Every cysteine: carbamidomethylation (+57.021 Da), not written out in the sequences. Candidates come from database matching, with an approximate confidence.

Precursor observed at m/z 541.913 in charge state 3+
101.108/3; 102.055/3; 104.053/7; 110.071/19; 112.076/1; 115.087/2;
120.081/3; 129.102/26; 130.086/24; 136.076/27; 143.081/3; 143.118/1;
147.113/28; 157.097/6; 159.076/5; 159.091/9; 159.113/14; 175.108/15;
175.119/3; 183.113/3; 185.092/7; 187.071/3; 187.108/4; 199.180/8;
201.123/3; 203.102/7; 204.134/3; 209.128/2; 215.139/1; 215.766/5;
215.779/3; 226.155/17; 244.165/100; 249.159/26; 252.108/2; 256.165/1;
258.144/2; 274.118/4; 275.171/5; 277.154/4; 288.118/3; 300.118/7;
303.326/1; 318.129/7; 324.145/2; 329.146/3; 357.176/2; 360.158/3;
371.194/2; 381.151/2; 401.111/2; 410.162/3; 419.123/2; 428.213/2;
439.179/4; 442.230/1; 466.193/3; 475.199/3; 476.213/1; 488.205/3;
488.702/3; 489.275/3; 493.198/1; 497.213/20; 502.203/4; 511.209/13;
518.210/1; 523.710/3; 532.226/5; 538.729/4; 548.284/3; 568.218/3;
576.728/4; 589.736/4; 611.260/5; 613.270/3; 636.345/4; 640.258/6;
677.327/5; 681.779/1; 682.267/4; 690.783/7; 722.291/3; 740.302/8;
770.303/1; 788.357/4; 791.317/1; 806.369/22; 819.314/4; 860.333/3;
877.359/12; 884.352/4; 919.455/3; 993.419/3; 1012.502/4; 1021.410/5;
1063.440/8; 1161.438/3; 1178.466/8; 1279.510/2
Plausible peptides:
1. TTDWHENHMLDPK: 0.99
Modifications: none
Chemical formula: C70H102N20O23S
Calculated mass: 1622.7147 Da
Intensity explained: 51%
Cleavages seen: 8 of 12
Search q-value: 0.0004
Precursor neutral mass: 1622.717 Da
Residues whose order the peaks leave open: W4-E6, L10-D11
Fragment matches: y1 at 147.113 | y2 at 244.165 | b2 at 203.102 | b3 at 318.129 | b6 at 770.303 | b7 at 884.352 | b8 at 1021.410 | b8^2 at 511.209 | b9^2 at 576.728 | b11^2 at 690.783 | y1-18 at 129.102 | y1-17 at 130.086 | y2-18 at 226.155 | b2-18 at 185.092 | b3-18 at 300.118 | b8-18^2 at 502.203 | b9-17^2 at 568.218 | b11-18^2 at 681.779 | b11-17^2 at 682.267 | a2 at 175.108 | a8 at 993.419 | int NH at 252.108 | int WH at 324.145 | int MLD at 360.158 | int HEN at 381.151 | int HENH at 518.210 | imm(K) at 101.108 | imm(E) at 102.055 | imm(M) at 104.053 | imm(H) at 110.071 | imm(W) at 159.091

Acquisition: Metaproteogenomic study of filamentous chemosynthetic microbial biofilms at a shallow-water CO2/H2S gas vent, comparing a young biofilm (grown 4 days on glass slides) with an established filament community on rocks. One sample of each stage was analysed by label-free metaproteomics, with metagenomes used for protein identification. Conditions of this sample: organism: microbial mat metagenome (Epsilon- and Gammaproteobacteria); material: filamentous microbial biofilm; setting: shallow-water marine gas vent, about 3 m depth; extract: total protein, Laemmli buffer and urea, in-gel trypsin digest; method: label-free nanoLC-MS/MS, C18, Q Exactive HF, data-dependent acquisition. Proteins were digested with trypsin.